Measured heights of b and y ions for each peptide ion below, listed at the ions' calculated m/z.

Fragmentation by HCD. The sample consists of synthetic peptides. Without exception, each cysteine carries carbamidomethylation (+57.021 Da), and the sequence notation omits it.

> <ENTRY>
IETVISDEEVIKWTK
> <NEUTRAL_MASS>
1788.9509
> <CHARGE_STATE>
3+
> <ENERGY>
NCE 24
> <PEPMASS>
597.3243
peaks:
147.113 10 y(1)
243.134 290 b(2)
344.182 40 b(3)
434.240 30 y(3)
443.250 10 b(4)
516.790 10 y(8)++
562.335 10 y(4)
617.819 130 y(10)++
674.361 280 y(11)++
723.896 140 y(12)++
774.419 999 y(13)++
838.941 190 y(14)++
1234.631 30 y(10)
END

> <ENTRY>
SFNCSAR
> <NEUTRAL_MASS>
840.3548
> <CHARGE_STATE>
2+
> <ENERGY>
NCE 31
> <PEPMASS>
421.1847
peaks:
175.119 80 y(1)
235.108 100 b(2)
246.156 30 y(2)
247.113 20 y(4)++
333.188 110 y(3)
349.151 20 b(3)
493.219 300 y(4)
607.262 999 y(5)
754.330 40 y(6)
END

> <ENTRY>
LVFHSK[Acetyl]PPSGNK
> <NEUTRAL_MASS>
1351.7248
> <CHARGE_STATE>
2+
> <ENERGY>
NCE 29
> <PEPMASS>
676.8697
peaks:
147.113 250 y(1)
213.160 180 b(2)
261.156 30 y(2)
318.177 30 y(3)
360.228 90 b(3)
497.259 639 y(9)++
502.262 50 y(5)
570.793 999 y(10)++
584.319 120 b(5)
599.315 929 y(6)
620.328 150 y(11)++
754.425 430 b(6)
769.420 150 y(7)
851.477 40 b(7)
856.452 609 y(8)
993.511 270 y(9)
1092.584 40 b(10)
1140.580 160 y(10)
END

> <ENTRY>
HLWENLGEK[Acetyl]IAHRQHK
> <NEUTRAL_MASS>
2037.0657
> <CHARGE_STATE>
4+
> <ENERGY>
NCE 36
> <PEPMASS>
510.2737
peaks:
147.113 160 y(1)
219.118 20 b(3)++
251.150 599 b(2)
284.172 80 y(2)
353.199 30 y(5)++
388.717 110 y(6)++
412.230 20 y(3)
437.230 220 b(3)
445.259 150 y(7)++
530.312 360 y(8)++
566.272 270 b(4)
568.331 140 y(4)
594.833 190 y(9)++
623.344 999 y(10)++
679.886 70 y(11)++
680.315 659 b(5)
705.390 210 y(5)
776.427 370 y(6)
889.511 150 y(7)
979.463 30 b(8)
END

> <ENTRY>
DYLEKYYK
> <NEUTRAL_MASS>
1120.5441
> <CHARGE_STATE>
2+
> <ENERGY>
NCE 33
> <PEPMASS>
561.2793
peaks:
147.113 318 y(1)
279.098 636 b(2)
310.176 295 y(2)
392.182 114 b(3)
422.234 295 y(6)++
473.239 318 y(3)
503.766 250 y(7)++
521.224 45 b(4)
601.334 295 y(4)
730.377 659 y(5)
812.383 159 b(6)
843.461 999 y(6)
975.446 91 b(7)
END

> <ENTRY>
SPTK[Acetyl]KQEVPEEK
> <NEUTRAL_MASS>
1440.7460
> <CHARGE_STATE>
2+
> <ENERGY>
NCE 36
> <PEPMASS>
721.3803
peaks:
147.113 170 y(1)
185.092 130 b(2)
276.155 330 y(2)
286.140 40 b(3)
405.198 60 y(3)
421.224 10 b(7)++
456.245 120 b(4)
493.761 10 y(8)++
502.251 999 y(4)
578.814 30 y(9)++
584.340 80 b(5)
601.319 100 y(5)
629.338 30 y(10)++
677.864 70 y(11)++
712.399 110 b(6)
730.362 50 y(6)
841.441 200 b(7)
858.420 100 y(7)
940.510 190 b(8)
986.515 140 y(8)
1156.621 70 y(9)
1166.605 10 b(10)
1257.668 50 y(10)
END

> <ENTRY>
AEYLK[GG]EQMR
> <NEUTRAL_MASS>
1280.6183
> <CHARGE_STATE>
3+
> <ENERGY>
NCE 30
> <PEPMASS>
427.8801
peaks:
175.119 280 y(1)
201.087 509 b(2)
306.159 240 y(2)
364.150 160 b(3)
403.203 220 y(5)++
434.218 380 y(3)
459.745 250 y(6)++
541.277 120 y(7)++
563.261 999 y(4)
805.398 709 y(5)
918.483 180 y(6)
END

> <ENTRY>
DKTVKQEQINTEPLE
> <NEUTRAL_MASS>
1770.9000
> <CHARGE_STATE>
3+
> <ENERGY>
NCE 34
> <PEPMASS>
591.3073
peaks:
148.060 999 y(1)
244.129 170 b(2)
261.145 270 y(2)
345.177 80 b(3)
358.197 619 y(3)
444.245 150 b(4)
479.254 90 b(8)++
535.796 120 b(9)++
572.340 40 b(5)
592.817 190 b(10)++
643.341 230 b(11)++
700.399 40 b(6)
707.862 250 b(12)++
714.372 20 y(12)++
756.389 50 b(13)++
829.441 40 b(7)
957.500 80 b(8)
1070.584 100 b(9)
1184.627 30 b(10)
END

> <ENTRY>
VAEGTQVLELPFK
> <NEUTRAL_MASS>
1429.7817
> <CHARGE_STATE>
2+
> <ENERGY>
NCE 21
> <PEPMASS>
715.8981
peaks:
147.113 90 y(1)
171.113 410 b(2)
294.181 30 y(2)
300.155 280 b(3)
357.177 70 b(4)
391.234 999 y(3)
458.225 130 b(5)
487.289 10 y(8)++
504.318 529 y(4)
537.813 20 y(9)++
566.324 20 y(10)++
586.283 190 b(6)
630.845 819 y(11)++
633.361 370 y(5)
666.364 320 y(12)++
685.352 310 b(7)
746.445 659 y(6)
798.436 160 b(8)
845.513 420 y(7)
927.478 300 b(9)
973.572 330 y(8)
1040.562 400 b(10)
1074.619 160 y(9)
1131.641 460 y(10)
1137.615 10 b(11)
1260.683 310 y(11)
1284.683 50 b(12)
1331.721 50 y(12)
END

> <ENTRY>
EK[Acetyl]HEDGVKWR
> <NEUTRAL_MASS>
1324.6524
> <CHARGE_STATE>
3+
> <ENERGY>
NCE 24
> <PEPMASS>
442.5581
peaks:
175.119 40 y(1)
245.150 100 y(3)++
294.684 30 y(4)++
300.155 70 b(2)
323.195 749 y(5)++
361.198 190 y(2)
380.709 120 y(6)++
437.214 340 b(3)
445.230 210 y(7)++
483.238 20 b(8)++
489.293 310 y(3)
513.759 999 y(8)++
566.257 20 b(4)
588.362 10 y(4)
598.812 80 y(9)++
645.383 30 y(5)
681.284 100 b(5)
738.305 40 b(6)
760.410 40 y(6)
837.374 20 b(7)
889.453 30 y(7)
END

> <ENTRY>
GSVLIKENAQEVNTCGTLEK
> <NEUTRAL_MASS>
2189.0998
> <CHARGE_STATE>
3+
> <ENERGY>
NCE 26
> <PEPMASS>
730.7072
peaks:
145.061 20 b(2)
147.113 80 y(1)
244.129 300 b(3)
276.155 60 y(2)
354.173 10 y(6)++
357.213 300 b(4)
389.239 60 y(3)
404.697 20 y(7)++
421.243 20 b(8)++
456.761 90 b(9)++
470.297 130 b(5)
490.287 20 y(4)
511.253 30 y(9)++
520.790 130 b(10)++
547.309 170 y(5)
585.312 300 b(11)++
634.846 20 b(12)++
707.339 310 y(6)
727.435 60 b(7)
742.391 60 b(14)++
808.387 390 y(7)
860.912 250 y(15)++
912.515 220 b(9)
917.454 350 y(16)++
922.430 999 y(8)
973.996 350 y(17)++
1021.498 460 y(9)
1022.504 110 b(19)++
1023.530 70 y(18)++
1040.573 100 b(10)
1150.541 340 y(10)
1169.616 230 b(11)
1268.684 80 b(12)
1278.599 50 y(11)
1382.727 30 b(13)
END